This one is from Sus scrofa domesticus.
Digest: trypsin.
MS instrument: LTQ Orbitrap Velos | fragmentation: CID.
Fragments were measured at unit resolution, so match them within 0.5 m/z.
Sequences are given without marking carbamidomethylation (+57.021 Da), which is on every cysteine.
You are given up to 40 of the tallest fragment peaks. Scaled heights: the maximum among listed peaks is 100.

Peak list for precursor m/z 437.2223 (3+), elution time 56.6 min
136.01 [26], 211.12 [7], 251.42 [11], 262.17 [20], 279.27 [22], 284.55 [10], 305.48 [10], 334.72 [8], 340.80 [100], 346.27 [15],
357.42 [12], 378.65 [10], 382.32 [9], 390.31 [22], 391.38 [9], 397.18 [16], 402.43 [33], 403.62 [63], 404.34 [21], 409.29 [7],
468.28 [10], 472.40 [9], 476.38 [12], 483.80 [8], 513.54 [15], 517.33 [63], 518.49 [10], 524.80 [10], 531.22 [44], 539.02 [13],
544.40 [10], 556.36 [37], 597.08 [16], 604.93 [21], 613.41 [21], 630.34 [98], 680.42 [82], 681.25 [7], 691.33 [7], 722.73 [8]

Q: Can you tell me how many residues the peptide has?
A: Length: 11 residues.

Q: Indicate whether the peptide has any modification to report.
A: No, there is none to report.

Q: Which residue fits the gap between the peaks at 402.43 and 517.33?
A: The gap equals 114.90 and corresponds to aspartate (D), which has a residue mass of 115.03.

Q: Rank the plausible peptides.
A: FNPTAVYDNLR (0.99)

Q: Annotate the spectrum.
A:
136.01 Y immonium
262.17 b2
340.80 y5^2
390.31 y6^2
397.18 b7^2
402.43 y3
476.38 y8^2
517.33 y4
518.49 y4+i
524.80 y9^2
531.22 b5
630.34 b6
680.42 y5
681.25 y5+i

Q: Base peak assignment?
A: Identity of m/z 340.80: y5^2 - the last 5 residues (YDNLR), charge 2+.

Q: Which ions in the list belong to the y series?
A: y3, y4, y5, y6, y8 and y9.

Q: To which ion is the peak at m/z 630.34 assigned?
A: At m/z 630.34 the ion is b6, which denotes the first 6 residues (FNPTAV), charge 1+.

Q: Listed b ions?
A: b2, b5, b6 and b7.